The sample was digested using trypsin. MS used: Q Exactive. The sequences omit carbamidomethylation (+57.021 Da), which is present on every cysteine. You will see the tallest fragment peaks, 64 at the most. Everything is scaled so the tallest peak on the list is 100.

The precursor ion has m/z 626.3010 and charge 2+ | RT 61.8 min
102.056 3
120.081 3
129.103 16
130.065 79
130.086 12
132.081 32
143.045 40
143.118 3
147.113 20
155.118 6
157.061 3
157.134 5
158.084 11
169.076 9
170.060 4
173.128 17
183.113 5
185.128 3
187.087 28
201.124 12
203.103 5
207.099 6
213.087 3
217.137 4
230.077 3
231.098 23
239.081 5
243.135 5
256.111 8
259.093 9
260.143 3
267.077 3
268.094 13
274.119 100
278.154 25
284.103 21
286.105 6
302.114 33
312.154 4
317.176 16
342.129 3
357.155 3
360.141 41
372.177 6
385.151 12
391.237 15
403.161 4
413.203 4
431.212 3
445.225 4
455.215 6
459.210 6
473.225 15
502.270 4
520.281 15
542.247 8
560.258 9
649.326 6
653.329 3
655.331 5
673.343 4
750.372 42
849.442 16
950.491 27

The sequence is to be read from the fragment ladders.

Precursor at m/z 626.3010 and 2+, hence neutral mass 1250.587 Da.

For the y series, read from the C-terminus and start from water plus a proton (19.018):
y1 147.113: +128.095 = K
y2 278.154: +131.041 = M
y3 391.237: +113.083 = L/I
y4 520.281: +129.044 = E
y5 649.326: +129.045 = E
y6 750.372: +101.046 = T
y7 849.442: +99.070 = V
y8 950.491: +101.049 = T
Beyond the last y ion, up to the whole peptide (MH+): 301.10 = a gap (could be D + W, in either order)

Reading from the N-terminal end, the b series starts at a proton (1.007):
b2 302.114: +301.107 = a gap (could be D + W, in either order)
b3 403.161: +101.047 = T

Partial sequence: [301.107]TVTEELMK. Each L may be isoleucine.

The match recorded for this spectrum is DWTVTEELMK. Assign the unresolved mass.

The gap of 301.107 is DW, calculated 301.106.
Calculated mass 1250.585 Da; observed 1250.587 Da.

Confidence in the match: 99%
Matched peaks: 274.12 is a2, 750.37 is y6, 360.14 is TEE internal, 302.11 is b2, 950.49 is y8, 278.15 is y2, 231.10 is TE internal, 284.10 is b2-H2O, 147.11 is y1, 173.13 is TV-CO internal, 849.44 is y7, 129.10 is y1-H2O, 473.23 is TEEL internal, 391.24 is y3, 520.28 is y4, 385.15 is b3-H2O, 201.12 is TV internal, 130.09 is y1-NH3, 259.09 is EE internal, 459.21 is VTEE internal, 649.33 is y5, 372.18 is EEL internal, 243.14 is EL internal, 203.10 is TE-CO internal, 183.11 is TV-H2O internal, 403.16 is b3, 502.27 is y4-H2O, 260.14 is y2-H2O, 342.13 is TEE-H2O internal, 213.09 is TE-H2O internal, 431.21 is TVTE internal, 102.06 is imm(E)